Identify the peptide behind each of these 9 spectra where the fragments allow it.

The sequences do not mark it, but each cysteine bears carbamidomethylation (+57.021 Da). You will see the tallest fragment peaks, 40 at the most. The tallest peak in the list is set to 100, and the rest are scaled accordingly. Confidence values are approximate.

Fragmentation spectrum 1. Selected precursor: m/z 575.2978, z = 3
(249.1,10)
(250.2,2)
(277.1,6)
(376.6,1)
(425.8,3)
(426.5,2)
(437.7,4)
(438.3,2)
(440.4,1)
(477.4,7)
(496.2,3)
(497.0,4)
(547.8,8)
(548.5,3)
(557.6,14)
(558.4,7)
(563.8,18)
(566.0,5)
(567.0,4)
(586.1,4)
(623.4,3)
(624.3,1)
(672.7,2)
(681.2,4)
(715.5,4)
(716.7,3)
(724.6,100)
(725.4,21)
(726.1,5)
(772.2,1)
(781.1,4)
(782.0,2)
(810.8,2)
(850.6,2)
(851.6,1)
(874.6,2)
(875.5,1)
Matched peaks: none made
Proposed peptides: unknown

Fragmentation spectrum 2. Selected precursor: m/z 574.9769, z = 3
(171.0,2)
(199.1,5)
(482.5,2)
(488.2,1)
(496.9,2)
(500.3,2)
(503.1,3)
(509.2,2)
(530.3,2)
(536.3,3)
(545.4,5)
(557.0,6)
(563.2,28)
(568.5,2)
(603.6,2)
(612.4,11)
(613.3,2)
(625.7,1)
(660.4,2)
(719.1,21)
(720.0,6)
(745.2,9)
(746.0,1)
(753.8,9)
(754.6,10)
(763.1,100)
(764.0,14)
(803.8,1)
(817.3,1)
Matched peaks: none made
Proposed peptides: unknown

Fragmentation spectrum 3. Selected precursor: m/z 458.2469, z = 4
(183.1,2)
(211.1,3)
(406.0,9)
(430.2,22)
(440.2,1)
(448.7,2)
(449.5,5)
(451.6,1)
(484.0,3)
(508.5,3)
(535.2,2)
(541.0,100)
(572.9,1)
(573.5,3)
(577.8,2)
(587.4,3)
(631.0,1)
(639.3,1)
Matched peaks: b2 at 211.1; y8(2+) at 484.0; y13(3+) at 508.5; y14(3+) at 541.0
Proposed peptides:
1) LPPPPQPHPSLDELHR	strong
Molecular formula: C83H128N24O23; Calculated monoisotopic mass: 1828.9584 Da; Cleavages seen: 3 of 15

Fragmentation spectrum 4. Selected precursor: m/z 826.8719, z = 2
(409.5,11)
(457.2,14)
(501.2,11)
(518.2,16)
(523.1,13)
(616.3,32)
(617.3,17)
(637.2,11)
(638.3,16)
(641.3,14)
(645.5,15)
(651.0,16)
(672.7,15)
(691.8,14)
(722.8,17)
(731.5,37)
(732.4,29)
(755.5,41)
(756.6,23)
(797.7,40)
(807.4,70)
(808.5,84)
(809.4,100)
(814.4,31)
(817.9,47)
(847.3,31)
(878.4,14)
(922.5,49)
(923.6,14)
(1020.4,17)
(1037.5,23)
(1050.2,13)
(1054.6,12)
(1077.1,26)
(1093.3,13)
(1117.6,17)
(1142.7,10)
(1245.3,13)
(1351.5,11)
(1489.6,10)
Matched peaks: b5 at 501.2; b6 at 616.3; b6 13C at 617.3; y11(2+) at 641.3; y7 at 807.4; precursor-H2O(2+) at 817.9; y8 at 922.5; y8 13C at 923.6; y9-NH3 at 1020.4; y9 at 1037.5
Proposed peptides:
1) ARGSEDDDAQAQHPR	very strong
Molecular formula: C64H101N25O27; Calculated monoisotopic mass: 1651.7299 Da; Cleavages seen: 5 of 14

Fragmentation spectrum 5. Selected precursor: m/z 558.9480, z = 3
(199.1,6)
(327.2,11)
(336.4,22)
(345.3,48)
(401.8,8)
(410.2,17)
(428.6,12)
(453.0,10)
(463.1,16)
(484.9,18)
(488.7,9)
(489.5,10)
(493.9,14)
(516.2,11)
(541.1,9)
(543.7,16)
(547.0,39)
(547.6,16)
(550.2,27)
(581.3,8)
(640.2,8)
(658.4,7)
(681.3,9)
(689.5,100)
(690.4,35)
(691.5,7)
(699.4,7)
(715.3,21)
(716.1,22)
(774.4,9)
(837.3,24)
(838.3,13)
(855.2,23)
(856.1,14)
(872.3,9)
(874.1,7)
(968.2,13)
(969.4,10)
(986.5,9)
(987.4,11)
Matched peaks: y6(2+) or y3-NH3 at 345.3; y7(2+) at 401.8; y4 at 463.1; b9-H2O(2+) at 484.9; y9(2+) at 488.7; b9(2+) at 493.9; y14(3+) at 516.2; b6-H2O at 681.3; y6 at 689.5; y6 13C at 690.4; b6 at 699.4; b9 at 986.5
Proposed peptides:
1) ENSRPDSSLPETSKK	strong
Molecular formula: C68H115N21O28; Calculated monoisotopic mass: 1673.8220 Da; Cleavages seen: 5 of 14

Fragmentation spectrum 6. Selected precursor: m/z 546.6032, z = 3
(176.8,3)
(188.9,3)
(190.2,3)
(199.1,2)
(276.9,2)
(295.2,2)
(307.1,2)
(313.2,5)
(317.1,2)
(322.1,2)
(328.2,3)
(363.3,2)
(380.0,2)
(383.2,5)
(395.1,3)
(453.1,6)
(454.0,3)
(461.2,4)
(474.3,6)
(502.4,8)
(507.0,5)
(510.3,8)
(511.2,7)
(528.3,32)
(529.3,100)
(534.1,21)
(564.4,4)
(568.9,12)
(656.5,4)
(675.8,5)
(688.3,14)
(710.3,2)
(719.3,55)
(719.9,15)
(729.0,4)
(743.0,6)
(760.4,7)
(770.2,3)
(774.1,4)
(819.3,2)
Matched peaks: none made
Proposed peptides: unidentified

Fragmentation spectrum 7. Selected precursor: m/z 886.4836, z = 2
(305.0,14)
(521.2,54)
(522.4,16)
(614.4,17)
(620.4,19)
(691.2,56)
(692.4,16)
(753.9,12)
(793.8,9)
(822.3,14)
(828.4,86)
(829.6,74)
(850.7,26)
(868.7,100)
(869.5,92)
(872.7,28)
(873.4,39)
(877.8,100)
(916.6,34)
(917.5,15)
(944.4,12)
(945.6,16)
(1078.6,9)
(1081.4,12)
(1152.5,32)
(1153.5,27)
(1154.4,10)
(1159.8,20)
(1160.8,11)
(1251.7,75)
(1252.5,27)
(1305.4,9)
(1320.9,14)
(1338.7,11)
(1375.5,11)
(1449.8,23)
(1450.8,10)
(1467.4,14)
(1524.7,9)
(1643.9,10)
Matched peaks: none made
Proposed peptides: no reliable match

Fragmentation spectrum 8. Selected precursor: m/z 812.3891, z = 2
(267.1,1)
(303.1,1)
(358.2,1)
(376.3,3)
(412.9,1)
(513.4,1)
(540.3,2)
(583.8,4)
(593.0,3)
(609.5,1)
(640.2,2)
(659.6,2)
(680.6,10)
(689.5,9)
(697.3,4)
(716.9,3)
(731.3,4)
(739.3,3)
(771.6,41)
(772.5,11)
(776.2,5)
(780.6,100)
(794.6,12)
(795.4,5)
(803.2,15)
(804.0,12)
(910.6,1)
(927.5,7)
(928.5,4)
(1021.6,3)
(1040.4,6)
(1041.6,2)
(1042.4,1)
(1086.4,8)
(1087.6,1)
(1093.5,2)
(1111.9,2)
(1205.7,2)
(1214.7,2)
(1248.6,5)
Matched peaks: none made
Proposed peptides: no peptide assigned

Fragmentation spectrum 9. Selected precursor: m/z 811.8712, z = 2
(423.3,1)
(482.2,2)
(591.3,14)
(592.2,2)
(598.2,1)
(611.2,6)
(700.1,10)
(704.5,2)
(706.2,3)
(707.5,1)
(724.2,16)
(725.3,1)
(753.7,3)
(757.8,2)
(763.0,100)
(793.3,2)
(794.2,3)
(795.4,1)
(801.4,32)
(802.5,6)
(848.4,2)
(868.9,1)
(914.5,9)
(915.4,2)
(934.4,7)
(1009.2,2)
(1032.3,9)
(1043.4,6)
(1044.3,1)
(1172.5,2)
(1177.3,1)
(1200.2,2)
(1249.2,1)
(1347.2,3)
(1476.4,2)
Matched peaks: b5-H3PO4 at 482.2; y5 at 591.3; y5 13C at 592.2; b6-H3PO4 at 611.2; y12(2+) at 700.1; b7-H3PO4 at 724.2; b7-H3PO4 13C at 725.3; precursor-H3PO4(2+) at 763.0; a7 at 794.2; y7 at 801.4; y7 13C at 802.5; y8 at 914.5; y8 13C at 915.4; b9-H3PO4 at 934.4; b9 at 1032.3; y9 at 1043.4; y9 13C at 1044.3
Proposed peptides:
1) GS(ph)PEEELPLPAFEK	very strong
Molecular formula: C70H108N15O27P; Calculated monoisotopic mass: 1621.7277 Da; Cleavages seen: 5 of 13

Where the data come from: Material from Homo sapiens was analysed. The digesting enzyme was trypsin. Fragment masses are of low resolution, good to about 0.5 m/z.